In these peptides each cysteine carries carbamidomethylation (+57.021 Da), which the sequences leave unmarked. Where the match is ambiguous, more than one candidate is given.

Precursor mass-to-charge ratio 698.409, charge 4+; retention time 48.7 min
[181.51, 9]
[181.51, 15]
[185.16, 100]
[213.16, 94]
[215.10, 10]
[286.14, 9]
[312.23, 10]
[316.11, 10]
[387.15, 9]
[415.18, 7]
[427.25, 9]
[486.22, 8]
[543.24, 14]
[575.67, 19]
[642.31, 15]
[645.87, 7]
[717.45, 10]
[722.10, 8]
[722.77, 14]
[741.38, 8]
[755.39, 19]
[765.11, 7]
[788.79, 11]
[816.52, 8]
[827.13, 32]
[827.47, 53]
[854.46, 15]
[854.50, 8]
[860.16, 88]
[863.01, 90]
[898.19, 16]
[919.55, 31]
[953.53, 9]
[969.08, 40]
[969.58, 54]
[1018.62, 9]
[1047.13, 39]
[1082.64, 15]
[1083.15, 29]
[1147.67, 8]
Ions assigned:
717.45,y7
816.52,y8
863.01,y16^2
575.67,y16^3
919.55,y17^2
969.08,y18^2
1018.62,y19^2
1047.13,y20^2
1082.64,y21^2
722.10,y21^3
765.11,y22^3
788.79,y23^3
827.13,y24^3
860.16,y25^3
213.16,b2
312.23,b3
427.25,b4
755.39,b8
854.46,b9
953.53,b10
854.50,y16-NH3^2
185.16,a2
215.10,VD internal
286.14,VDA internal
316.11,DAE internal
387.15,DAEA internal
415.18,VDAE internal
827.47,y24^3 13C
969.58,y18^2 13C
1083.15,y21^2 13C
Proposed peptides:
1. VLVDAEAGVVLPTALKNHFVTLGVLSK, probability 0.90
Mods: none
Theoretical neutral mass: 2789.6055 Da
Share of listed intensity explained: 88%
Protein match: 5'-nucleotidase (CHLRE_03g180600v5, A0A2K3DXR8)
Position in protein: 510-536
Taxon: Chlamydomonas reinhardtii
Measured neutral mass: 2789.607 Da
Residues the ladder does not order: V1-L2, P12-F19, T21-K27

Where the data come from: Sampled organism(s): Chlamydomonas reinhardtii. Sample conditions: strain: CC-4422 (dhc1b-3, mt+); genotype: dhc1b-3 temperature-sensitive dynein-2 heavy chain mutant; material: cilia; treatment: 34 °C for 10 hours, in situ DSSO cross-linking; medium: Tris-acetate-phosphate (TAP); extract: DSSO cross-linked peptides, size exclusion chromatography fraction; fraction: SEC A4. Protease used: trypsin. Recorded on Orbitrap Eclipse.